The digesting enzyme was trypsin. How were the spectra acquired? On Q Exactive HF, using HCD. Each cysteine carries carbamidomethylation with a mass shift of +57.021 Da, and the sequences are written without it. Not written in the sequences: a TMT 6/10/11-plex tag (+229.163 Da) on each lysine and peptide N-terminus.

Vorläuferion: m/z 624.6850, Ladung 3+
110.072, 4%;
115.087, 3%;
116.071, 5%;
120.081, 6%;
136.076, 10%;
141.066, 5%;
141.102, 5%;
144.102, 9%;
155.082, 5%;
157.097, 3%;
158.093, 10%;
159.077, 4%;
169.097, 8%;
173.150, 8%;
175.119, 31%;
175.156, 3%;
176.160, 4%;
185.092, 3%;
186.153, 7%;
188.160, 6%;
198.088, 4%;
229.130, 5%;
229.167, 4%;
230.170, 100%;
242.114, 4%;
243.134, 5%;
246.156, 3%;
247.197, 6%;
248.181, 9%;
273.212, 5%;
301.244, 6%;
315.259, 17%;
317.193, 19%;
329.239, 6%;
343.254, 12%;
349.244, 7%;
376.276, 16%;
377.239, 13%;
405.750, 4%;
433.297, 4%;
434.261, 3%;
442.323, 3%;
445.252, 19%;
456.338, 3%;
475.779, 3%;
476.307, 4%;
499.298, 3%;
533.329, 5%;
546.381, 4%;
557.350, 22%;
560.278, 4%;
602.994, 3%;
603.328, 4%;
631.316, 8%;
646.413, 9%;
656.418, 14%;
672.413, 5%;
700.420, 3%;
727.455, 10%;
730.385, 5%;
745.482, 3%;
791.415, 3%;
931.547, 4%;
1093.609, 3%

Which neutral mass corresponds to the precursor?
The expression (m/z − 1.00728) × 3 evaluates to 1871.033 Da.

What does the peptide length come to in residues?
It contains 18 residues.

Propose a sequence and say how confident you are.
VLDVATGTGVVADGAAAR
Match confidence: firm

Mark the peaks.
158.093 (y_1-NH3); 175.119 (y_1); 229.130 (y_2-NH3); 230.170 (intact tag); 246.156 (y_2); 301.244 (a_1); 317.193 (y_3); 329.239 (b_1); 442.323 (b_2); 445.252 (y_5); 557.350 (b_3); 560.278 (y_6); 631.316 (y_7); 656.418 (b_4); 727.455 (b_5); 730.385 (y_8)